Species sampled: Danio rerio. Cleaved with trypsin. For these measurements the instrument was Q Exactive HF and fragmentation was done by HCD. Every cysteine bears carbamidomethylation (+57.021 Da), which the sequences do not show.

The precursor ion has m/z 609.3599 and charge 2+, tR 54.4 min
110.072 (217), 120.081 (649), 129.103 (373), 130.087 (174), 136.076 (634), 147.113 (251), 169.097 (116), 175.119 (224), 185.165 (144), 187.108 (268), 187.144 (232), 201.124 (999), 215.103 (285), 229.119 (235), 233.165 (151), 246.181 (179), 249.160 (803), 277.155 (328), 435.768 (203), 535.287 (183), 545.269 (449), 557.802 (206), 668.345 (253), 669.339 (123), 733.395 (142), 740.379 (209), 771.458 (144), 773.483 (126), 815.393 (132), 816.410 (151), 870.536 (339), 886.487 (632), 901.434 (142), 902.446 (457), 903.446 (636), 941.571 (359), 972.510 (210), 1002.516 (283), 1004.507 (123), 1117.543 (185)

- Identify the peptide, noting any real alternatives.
  1) YIAPTVIVDVK (0.99)

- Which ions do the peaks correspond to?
  a2 at 249.160; immonium Y at 136.076; y1-H2O at 129.103; y9 at 941.571; y8 at 870.536; b2 at 277.155; y1 at 147.113; y8++ at 435.768; y2 at 246.181; y1-NH3 at 130.087; y7 at 773.483

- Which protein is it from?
  Aldehyde dehydrogenase (aldh3b1, Q7ZU10), residues 317 to 327.

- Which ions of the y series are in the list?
  y1, y2, y7, y8 and y9.

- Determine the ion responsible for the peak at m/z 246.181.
  The peak at m/z 246.181 comes from y2, that is, the last 2 residues (VK), charge 1+.

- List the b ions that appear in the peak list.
  b2.